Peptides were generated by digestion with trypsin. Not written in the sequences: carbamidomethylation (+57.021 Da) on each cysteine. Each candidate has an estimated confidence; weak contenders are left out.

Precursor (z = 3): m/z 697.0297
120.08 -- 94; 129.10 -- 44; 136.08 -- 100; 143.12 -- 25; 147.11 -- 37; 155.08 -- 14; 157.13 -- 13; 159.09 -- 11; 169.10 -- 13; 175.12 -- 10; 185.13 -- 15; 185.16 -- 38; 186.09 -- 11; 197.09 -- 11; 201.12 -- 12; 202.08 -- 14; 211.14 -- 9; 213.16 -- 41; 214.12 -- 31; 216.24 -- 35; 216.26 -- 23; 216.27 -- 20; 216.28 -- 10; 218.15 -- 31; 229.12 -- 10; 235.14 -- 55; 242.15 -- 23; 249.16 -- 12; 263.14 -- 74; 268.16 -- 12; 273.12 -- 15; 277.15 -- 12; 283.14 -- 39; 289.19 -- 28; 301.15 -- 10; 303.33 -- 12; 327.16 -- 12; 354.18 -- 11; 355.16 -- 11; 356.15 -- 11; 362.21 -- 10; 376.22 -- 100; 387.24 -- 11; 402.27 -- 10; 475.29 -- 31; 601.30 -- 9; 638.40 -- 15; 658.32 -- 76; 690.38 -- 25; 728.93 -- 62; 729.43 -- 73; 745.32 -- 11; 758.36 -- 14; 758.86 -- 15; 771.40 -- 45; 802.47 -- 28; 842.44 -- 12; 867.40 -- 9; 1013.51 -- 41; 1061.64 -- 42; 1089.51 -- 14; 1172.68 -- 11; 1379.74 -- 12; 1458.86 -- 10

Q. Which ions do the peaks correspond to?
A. 147.11 [y1 +K], 218.15 [y2 +A], 601.30 [y5 +GYY], 301.15 [y5^2], 658.32 [y6 +G], 771.40 [y7 +L], 842.44 [y8 +A], 1013.51 [y10 +GN], 758.36 [y15^2], 263.14 [b2 +VY], 376.22 [b3 +L], 475.29 [b4 +V], 129.10 [y1-H2O], 201.12 [y2-NH3], 235.14 [a2], 157.13 [int(AL-CO)], 185.13 [int(AL)], 185.16 [int(LV-CO)], 186.09 [int(NA)], 213.16 [int(LV)], 242.15 [int(ALG)], 249.16 [int(YL-CO)], 277.15 [int(YL)], 356.15 [int(PSGN)], 120.08 [Imm-F], 136.08 [Imm-Y], 758.86 [y15^2 iso1]

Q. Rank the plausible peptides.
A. VYLVVPSGNFGNALGGYYAK
Estimated probability: 0.99
Other possibilities: none found
Probably co-isolated: VNSAIFPGLQGGPLVHVIAAK [z=3] - 214.12 [b2], 289.19 [y3], 402.27 [y4], 638.40 [y6], 1061.64 [y11]